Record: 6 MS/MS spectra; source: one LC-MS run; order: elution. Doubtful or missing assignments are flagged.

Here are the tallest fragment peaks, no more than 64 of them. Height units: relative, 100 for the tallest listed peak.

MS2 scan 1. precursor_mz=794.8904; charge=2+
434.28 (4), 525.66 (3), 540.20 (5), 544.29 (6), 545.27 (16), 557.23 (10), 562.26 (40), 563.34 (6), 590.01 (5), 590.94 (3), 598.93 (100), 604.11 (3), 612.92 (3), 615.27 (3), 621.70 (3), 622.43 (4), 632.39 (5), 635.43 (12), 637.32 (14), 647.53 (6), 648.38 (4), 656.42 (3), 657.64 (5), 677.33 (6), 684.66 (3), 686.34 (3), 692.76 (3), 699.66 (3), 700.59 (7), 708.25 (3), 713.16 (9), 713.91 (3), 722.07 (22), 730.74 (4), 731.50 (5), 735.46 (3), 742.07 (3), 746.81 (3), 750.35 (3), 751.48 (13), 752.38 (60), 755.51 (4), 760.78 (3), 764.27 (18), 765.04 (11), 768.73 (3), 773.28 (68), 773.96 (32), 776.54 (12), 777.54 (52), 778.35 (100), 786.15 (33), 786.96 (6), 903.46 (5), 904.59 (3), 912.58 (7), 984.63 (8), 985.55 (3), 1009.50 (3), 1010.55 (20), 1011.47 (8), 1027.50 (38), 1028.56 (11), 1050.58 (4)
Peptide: (+43.01)-AYDHRILDQSAEK
Est. probability: 85%
Fragment ions:
* 434.28 = y4
* 562.26 = y5
* 677.33 = y6
* 903.46 = y8
* 598.93 = y10²⁺
* 686.34 = b5
* 912.58 = b7
* 1027.50 = b8
* 722.07 = b12²⁺
* 544.29 = y5-H2O
* 545.27 = y5-NH3
* 1009.50 = b8-H2O
* 1010.55 = b8-NH3
* 786.15 = precursor-H2O²⁺
* 563.34 = y5 iso1
* 904.59 = y8 iso1
* 1011.47 = b8-NH3 iso1
* 1028.56 = b8 iso1

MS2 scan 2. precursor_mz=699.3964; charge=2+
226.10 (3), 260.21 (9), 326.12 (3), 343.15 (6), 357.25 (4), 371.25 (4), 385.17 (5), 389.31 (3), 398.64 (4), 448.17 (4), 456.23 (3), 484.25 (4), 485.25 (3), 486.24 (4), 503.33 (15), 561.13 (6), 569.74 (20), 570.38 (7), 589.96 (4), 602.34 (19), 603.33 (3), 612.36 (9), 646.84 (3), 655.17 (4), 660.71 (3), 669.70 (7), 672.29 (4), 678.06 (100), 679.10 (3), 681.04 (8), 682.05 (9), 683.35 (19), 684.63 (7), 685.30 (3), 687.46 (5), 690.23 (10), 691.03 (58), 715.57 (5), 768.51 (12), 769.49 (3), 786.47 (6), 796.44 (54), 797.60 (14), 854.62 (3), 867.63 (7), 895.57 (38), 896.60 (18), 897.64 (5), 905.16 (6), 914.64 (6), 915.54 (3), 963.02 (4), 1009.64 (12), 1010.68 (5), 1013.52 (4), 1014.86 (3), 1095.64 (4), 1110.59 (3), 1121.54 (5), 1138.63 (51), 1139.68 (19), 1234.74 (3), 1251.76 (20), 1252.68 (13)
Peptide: (+43.01)-GQRVQAIVNELK
Est. probability: 90%
Fragment ions:
* 260.21 = y2
* 389.31 = y3
* 503.33 = y4
* 602.34 = y5
* 715.57 = y6
* 786.47 = y7
* 914.64 = y8
* 385.17 = b3
* 484.25 = b4
* 612.36 = b5
* 683.35 = b6
* 796.44 = b7
* 895.57 = b8
* 1009.64 = b9
* 1138.63 = b10
* 569.74 = b10²⁺
* 1251.76 = b11
* 371.25 = y3-H2O
* 486.24 = y4-NH3
* 1121.54 = b10-NH3
* 1234.74 = b11-NH3
* 357.25 = a3
* 456.23 = a4
* 1110.59 = a10
* 768.51 = y7-H2O or a7
* 690.23 = precursor-H2O²⁺
* 603.33 = y5 iso1
* 797.60 = b7 iso1
* 915.54 = y8 iso1
* 1010.68 = b9 iso1
* 1139.68 = b10 iso1
* 1252.68 = b11 iso1

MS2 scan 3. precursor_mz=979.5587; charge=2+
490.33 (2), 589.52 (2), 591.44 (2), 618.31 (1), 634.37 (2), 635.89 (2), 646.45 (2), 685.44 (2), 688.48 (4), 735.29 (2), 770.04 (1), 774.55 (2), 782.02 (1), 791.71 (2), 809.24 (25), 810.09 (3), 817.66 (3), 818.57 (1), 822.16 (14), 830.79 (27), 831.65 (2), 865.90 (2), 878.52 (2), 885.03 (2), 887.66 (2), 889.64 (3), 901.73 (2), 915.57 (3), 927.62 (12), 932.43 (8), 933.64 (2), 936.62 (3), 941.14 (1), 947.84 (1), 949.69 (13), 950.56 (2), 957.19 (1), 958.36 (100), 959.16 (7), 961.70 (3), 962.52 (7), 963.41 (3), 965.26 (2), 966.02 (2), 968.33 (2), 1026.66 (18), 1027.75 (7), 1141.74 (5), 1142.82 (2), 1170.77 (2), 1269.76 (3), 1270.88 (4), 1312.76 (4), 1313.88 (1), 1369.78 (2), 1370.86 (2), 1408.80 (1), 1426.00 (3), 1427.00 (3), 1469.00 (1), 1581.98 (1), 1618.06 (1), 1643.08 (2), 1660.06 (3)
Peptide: NALPHLK(+43.01)DPQIVVIETK
Est. probability: 85%
Fragment ions:
* 490.33 = y4
* 688.48 = y6
* 1026.66 = y9
* 1141.74 = y10
* 1312.76 = y11
* 1426.00 = y12
* 1660.06 = y14
* 830.79 = y14²⁺
* 646.45 = b6
* 817.66 = b7
* 932.43 = b8
* 1270.88 = b11
* 915.57 = b8-NH3
* 818.57 = b7 iso1
* 1027.75 = y9 iso1
* 1142.82 = y10 iso1
* 1313.88 = y11 iso1
* 1427.00 = y12 iso1

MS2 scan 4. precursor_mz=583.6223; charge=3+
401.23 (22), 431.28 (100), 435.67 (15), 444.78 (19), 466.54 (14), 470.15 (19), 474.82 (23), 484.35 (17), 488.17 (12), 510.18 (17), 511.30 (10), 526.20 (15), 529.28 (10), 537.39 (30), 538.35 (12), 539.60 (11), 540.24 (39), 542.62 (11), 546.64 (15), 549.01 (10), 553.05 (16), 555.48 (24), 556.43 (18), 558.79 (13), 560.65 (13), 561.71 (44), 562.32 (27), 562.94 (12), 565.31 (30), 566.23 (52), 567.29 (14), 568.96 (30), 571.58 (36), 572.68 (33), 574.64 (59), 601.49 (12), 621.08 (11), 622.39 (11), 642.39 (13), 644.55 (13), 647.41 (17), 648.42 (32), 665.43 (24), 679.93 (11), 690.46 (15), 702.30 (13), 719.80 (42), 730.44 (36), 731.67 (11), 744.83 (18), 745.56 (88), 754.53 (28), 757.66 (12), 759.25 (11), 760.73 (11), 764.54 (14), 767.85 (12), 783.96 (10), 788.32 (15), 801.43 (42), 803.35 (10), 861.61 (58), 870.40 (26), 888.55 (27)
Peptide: (+57.02)-ALDMLEASPVQGFDAK
Est. probability: 65%
Fragment ions:
* 537.39 = y5
* 665.43 = y6
* 764.54 = y7
* 861.61 = y8
* 431.28 = y8²⁺
* 474.82 = y9²⁺
* 754.53 = y14²⁺
* 601.49 = b5
* 730.44 = b6
* 801.43 = b7
* 888.55 = b8
* 444.78 = b8²⁺
* 647.41 = y6-H2O
* 538.35 = y5 iso1

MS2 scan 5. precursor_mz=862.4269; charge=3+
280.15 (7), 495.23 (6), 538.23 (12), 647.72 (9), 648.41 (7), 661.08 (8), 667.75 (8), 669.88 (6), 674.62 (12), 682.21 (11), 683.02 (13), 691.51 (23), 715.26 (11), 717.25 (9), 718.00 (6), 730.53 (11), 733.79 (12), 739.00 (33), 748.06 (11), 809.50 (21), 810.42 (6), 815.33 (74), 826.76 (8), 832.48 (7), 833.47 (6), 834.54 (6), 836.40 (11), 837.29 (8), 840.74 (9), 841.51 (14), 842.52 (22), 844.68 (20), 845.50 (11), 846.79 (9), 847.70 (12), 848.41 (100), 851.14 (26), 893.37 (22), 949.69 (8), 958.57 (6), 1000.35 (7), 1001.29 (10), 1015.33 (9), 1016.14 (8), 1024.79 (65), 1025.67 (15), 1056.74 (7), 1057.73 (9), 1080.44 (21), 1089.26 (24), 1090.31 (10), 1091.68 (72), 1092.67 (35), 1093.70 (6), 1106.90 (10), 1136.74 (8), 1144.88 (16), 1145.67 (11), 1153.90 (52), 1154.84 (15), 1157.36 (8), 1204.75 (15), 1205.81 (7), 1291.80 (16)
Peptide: (+43.01)-VHEEPMNYNHSLPFNFIVNLK
Est. probability: 70%
Fragment ions:
* 847.70 = y7
* 1091.68 = y9
* 1204.75 = y10
* 1291.80 = y11
* 715.26 = y12²⁺
* 1024.79 = y17²⁺
* 1089.26 = y18²⁺
* 1153.90 = y19²⁺
* 815.33 = y20³⁺
* 280.15 = b2
* 538.23 = b4
* 647.72 = b10²⁺
* 691.51 = b11²⁺
* 748.06 = b12²⁺
* 1000.35 = b16²⁺
* 1106.90 = b18²⁺
* 844.68 = y14-H2O²⁺
* 739.00 = b12-H2O²⁺
* 1092.67 = y9 iso1
* 1205.81 = y10 iso1

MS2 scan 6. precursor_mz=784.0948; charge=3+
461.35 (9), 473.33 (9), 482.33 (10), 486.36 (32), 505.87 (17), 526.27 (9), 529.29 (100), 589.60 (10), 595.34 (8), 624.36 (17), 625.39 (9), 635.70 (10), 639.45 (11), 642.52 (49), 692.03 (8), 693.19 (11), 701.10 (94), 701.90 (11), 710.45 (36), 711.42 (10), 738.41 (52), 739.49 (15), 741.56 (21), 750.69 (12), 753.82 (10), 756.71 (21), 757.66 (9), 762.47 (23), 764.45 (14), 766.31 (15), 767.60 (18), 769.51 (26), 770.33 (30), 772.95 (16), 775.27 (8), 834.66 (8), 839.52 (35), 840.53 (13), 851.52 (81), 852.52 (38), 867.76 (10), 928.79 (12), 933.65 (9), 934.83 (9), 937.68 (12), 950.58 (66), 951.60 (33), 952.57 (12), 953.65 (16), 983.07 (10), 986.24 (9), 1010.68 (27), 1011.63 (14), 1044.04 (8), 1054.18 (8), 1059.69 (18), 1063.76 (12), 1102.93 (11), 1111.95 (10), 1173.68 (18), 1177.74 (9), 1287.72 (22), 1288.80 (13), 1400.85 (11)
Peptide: (+43.01)-AAAIRLAENGYNIVINYARSK
Est. probability: 80%
Fragment ions:
* 461.35 = y4
* 624.36 = y5
* 738.41 = y6
* 851.52 = y7
* 950.58 = y8
* 1063.76 = y9
* 1177.74 = y10
* 589.60 = y10²⁺
* 756.71 = y13²⁺
* 526.27 = b5
* 639.45 = b6
* 710.45 = b7
* 839.52 = b8
* 953.65 = b9
* 1010.68 = b10
* 505.87 = b10²⁺
* 1173.68 = b11
* 1287.72 = b12
* 1400.85 = b13
* 701.10 = b13²⁺
* 750.69 = b14²⁺
* 1102.93 = b20²⁺
* 692.03 = b13-H2O²⁺
* 741.56 = b14-H2O²⁺
* 625.39 = y5 iso1
* 711.42 = b7 iso1
* 739.49 = y6 iso1
* 840.53 = b8 iso1
* 852.52 = y7 iso1
* 951.60 = y8 iso1
* 1011.63 = b10 iso1
* 1288.80 = b12 iso1

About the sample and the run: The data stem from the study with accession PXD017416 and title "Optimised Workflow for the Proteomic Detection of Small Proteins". The sample originates from Bacillus subtilis subsp. subtilis str. 168. Conditions of this sample: strain: 168 trp+; material: cells; extract: Lys-C digest; method: LTQ Orbitrap Elite, CID. Fragmentation type: CID. The fragment scans are low resolution (about ±0.5 m/z).